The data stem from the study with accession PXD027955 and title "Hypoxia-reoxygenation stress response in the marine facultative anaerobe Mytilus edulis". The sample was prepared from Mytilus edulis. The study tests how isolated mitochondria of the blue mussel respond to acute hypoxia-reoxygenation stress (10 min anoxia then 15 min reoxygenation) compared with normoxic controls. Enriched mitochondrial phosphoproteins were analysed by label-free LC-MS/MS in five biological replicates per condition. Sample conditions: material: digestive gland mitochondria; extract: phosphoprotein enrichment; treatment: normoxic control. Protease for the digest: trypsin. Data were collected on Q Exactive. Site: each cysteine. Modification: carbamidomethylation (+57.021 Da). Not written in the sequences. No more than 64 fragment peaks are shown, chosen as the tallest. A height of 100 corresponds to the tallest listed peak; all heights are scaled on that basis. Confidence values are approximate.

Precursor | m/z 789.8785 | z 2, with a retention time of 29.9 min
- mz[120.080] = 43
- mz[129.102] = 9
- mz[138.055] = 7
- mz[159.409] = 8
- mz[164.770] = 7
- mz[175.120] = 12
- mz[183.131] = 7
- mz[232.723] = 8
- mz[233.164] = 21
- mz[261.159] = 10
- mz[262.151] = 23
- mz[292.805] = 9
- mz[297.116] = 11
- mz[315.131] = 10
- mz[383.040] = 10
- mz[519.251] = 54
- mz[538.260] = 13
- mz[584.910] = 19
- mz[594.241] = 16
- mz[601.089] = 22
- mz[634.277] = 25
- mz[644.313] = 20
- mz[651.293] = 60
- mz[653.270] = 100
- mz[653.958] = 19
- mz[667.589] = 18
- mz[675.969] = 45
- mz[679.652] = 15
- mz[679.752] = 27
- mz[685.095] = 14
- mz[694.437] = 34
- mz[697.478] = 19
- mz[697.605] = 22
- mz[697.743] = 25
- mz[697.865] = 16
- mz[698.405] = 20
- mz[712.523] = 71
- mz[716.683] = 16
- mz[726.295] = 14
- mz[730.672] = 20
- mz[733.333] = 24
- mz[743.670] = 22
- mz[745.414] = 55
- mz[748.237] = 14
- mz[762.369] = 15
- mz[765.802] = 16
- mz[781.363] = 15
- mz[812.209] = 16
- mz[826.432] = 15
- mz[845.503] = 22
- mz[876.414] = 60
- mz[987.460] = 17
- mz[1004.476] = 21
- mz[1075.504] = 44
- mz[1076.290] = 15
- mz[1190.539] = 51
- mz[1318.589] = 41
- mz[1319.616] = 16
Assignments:
m/z 651.293: y11-NH3++
m/z 876.414: y7
m/z 519.251: y4
m/z 1190.539: y10
m/z 1075.504: y9
m/z 120.080: immonium F
m/z 1318.589: y11
m/z 634.277: y5
m/z 733.333: y12++
m/z 262.151: y2
m/z 1004.476: y8
m/z 233.164: a2
m/z 987.460: y8-NH3
m/z 762.369: y6
m/z 781.363: precursor-NH3++
m/z 538.260: y9++
m/z 175.120: y1
m/z 261.159: b2
m/z 315.131: QDA internal
Candidate: LFQDAQNKDQESR, 99%
Modified residues: none
Theoretical neutral mass: 1577.7434 Da
Precursor mass error: -0.6 ppm
Bond coverage: 11 of 12
From protein: DNAJC3 (MEDL_39405, A0A8S3SZ36)
Position in protein: 341-353
Protein's organism: Mytilus edulis
Residues whose order the peaks leave open: Q10-E11